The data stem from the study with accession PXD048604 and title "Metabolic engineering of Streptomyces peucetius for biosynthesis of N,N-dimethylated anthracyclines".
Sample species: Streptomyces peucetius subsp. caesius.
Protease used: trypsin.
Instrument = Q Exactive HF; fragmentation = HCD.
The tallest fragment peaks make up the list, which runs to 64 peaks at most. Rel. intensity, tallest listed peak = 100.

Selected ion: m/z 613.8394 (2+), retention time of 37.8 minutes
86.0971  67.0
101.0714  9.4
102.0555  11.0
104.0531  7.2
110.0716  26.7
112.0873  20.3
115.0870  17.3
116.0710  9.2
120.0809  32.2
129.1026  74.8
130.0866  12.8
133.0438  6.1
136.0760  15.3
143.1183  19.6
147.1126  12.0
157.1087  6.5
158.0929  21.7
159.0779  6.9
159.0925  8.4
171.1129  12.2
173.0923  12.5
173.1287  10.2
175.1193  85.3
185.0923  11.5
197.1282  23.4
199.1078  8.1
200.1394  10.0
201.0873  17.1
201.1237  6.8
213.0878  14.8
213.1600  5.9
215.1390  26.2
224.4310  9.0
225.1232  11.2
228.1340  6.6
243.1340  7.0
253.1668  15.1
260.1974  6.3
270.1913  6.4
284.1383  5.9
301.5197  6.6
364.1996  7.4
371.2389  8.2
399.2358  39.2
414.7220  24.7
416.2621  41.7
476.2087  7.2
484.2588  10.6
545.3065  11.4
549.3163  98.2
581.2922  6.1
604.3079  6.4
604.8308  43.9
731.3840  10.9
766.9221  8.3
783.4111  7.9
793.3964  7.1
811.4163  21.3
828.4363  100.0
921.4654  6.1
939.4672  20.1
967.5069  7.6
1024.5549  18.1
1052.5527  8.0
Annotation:
175.1193 y1
416.2621 y4
545.3065 y5
731.3840 y6
828.4363 y7
414.7220 y7++
549.3163 y9++
243.1340 b2
399.2358 b3
811.4163 b6
939.4672 b8
1052.5527 b9
157.1087 y1-H2O
158.0929 y1-NH3
270.1913 y2-H2O
967.5069 y8-NH3
484.2588 y8-NH3++
225.1232 b2-H2O
793.3964 b6-H2O
921.4654 b8-H2O
102.0555 a1
215.1390 a2
371.2389 a3
783.4111 a6
1024.5549 a9
604.8308 parent-H2O++
143.1183 int. GI-CO
171.1129 int. GI
173.0923 int. EA-CO
201.0873 int. EA
284.1383 int. PW
86.0971 Imm-L/I
112.0873 Imm-R-NH3
159.0925 Imm-W
Match: ELRPWEAGIR
Estimated probability: 0.99
PTMs: none
Formula: C55H87N17O15
Measured neutral mass: 1225.664 Da